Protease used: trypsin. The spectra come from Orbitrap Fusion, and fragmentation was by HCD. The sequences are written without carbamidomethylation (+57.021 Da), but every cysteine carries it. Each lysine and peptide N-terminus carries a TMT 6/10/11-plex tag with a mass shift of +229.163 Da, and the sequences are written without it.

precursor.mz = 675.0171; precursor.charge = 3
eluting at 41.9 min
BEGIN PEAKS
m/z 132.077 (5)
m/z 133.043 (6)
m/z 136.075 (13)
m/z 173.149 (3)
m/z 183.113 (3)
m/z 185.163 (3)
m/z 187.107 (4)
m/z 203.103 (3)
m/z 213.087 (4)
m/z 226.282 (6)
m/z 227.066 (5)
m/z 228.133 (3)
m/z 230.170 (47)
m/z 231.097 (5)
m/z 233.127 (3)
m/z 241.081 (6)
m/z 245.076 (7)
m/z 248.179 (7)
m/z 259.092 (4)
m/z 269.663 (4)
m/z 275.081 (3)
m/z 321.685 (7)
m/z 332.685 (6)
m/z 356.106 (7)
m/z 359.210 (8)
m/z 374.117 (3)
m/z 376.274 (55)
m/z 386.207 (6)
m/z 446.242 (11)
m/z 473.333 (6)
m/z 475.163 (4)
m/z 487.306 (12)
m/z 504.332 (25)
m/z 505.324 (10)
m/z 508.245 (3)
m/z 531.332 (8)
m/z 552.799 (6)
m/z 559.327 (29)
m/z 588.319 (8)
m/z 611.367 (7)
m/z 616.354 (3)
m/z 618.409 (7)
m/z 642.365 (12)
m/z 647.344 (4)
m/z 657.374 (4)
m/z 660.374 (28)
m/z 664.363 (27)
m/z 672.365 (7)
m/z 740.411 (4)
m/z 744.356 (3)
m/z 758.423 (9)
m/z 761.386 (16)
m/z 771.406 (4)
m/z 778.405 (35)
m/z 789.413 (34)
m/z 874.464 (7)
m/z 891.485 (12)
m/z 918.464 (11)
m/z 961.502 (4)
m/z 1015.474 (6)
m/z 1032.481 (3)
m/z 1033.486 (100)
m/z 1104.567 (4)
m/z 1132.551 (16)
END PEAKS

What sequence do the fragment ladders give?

A precursor at m/z 675.0171 with charge 3+ means a neutral mass of 2022.029 Da.

y ladder as read from the C-terminus, with water plus a proton (19.018) as the base:
y1 376.274: +357.256 = K(+229.16)
y2 504.332: +128.058 = Q
y3 664.363: +160.031 = C(+57.02)
y4 778.405: +114.042 = N
y5 891.485: +113.080 = L/I
How far from the last y ion to MH+? 1131.55 = an unread stretch

b series, N-terminal end first, starting from the mass of a proton (1.007):
b1 359.210: +358.203 = E with the terminal +229.16
b2 446.242: +87.032 = S
b3 559.327: +113.085 = L/I
b4 660.374: +101.047 = T
b5 789.413: +129.039 = E
b6 918.464: +129.051 = E
b7 1033.486: +115.022 = D
b8 1132.551: +99.065 = V

Record: peptide ESLTEEDVLNCQK, matched; mass 2022.035 Da, calculated. The masses do not tell L from I, so that choice is not read from the ladders.

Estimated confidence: secure
Assignments: 376.27: y1, 504.33: y2, 664.36: y3, 332.69: y3 2+, 778.41: y4, 891.49: y5, 359.21: b1, 446.24: b2, 559.33: b3, 660.37: b4, 789.41: b5, 918.46: b6, 1033.49: b7, 1132.55: b8, 487.31: y2-NH3, 761.39: y4-NH3, 874.46: y5-NH3, 642.37: b4-H2O, 771.41: b5-H2O, 1015.47: b7-H2O, 531.33: a3, 203.10: int TE-CO, 213.09: int TE-H2O, 227.07: int ED-H2O, 228.13: int LN, 231.10: int TE, 241.08: int EE-H2O, 245.08: int ED, 259.09: int EE, 275.08: int NC, 356.11: int EED-H2O, 374.12: int EED, 475.16: int TEED, 133.04: C(cam) immonium, 230.17: cleaved tag